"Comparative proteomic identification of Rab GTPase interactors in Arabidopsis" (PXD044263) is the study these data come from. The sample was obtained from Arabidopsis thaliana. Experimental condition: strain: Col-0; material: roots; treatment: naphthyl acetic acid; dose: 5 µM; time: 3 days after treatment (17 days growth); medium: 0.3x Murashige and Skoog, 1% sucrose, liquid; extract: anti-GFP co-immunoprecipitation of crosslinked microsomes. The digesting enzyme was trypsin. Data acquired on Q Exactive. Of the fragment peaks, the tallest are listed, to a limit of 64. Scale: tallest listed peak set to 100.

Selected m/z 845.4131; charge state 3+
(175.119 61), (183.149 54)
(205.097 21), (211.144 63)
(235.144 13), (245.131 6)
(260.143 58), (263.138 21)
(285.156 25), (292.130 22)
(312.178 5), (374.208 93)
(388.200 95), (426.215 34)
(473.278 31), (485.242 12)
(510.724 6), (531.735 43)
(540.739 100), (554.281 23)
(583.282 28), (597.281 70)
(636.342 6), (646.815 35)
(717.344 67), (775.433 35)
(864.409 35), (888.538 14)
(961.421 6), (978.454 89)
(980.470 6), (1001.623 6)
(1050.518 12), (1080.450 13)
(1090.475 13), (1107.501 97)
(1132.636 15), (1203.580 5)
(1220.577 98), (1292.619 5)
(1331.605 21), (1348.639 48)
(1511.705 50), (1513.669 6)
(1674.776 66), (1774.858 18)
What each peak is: y1 +R at 175.119 | y2 +H at 312.178 | y3 +N at 426.215 | y4 +Q at 554.281 | y5 +Y at 717.344 | y6 +F at 864.409 | y7 +N at 978.454 | y8 +E at 1107.501 | y9 +L at 1220.577 | y10 +Q at 1348.639 | y11 +Y at 1511.705 | y12 +Y at 1674.776 | b2 +MK at 260.143 | b3 +Q at 388.200 | y7-NH3 at 961.421 | y8-NH3 at 1090.475 | y10-NH3 at 1331.605 | int. PI-CO at 183.149 | int. PI at 211.144 | int. YV-CO at 235.144 | int. YV at 263.138 | int. YQ at 292.130 | int. PIY at 374.208 | int. PIYV at 473.278 | int. PIYVY at 636.342
Best hit: MKQPIYVYYQLENFYQNHR
Match probability: 99%
Mods: none; Formula: C118H168N30O31S; Error: -1.5 ppm; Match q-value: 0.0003